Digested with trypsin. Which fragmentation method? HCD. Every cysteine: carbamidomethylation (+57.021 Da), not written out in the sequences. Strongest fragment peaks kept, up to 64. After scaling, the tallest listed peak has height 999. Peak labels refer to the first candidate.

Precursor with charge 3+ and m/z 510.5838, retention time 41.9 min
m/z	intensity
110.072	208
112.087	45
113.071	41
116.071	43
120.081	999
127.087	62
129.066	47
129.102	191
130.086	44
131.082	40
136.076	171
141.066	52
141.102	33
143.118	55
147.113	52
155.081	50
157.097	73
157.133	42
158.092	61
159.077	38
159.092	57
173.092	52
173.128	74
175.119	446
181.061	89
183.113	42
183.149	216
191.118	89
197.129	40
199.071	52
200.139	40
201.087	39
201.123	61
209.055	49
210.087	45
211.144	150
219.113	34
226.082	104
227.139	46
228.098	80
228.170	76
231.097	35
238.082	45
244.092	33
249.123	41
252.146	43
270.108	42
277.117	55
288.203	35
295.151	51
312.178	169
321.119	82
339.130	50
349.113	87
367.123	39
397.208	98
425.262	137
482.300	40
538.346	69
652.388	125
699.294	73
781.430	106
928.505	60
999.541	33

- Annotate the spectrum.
  * 110.072 = imm(H)
* 112.087 = imm(R-NH3)
* 120.081 = imm(F)
* 131.082 = internal GT-CO
* 141.066 = internal GT-H2O
* 158.092 = y1-NH3
* 159.077 = internal GT
* 173.092 = internal EA-CO
* 175.119 = y1
* 191.118 = internal AF-CO
* 201.087 = internal EA
* 219.113 = internal AF
* 226.082 = b2-H2O
* 231.097 = internal TE
* 244.092 = b2
* 249.123 = internal FE-CO
* 277.117 = internal FE
* 295.151 = y2-NH3
* 312.178 = y2
* 425.262 = y3
* 538.346 = y4
* 652.388 = y5
* 781.430 = y6
* 928.505 = y7
* 999.541 = y8

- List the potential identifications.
  ENGTEAFENLIHR 99%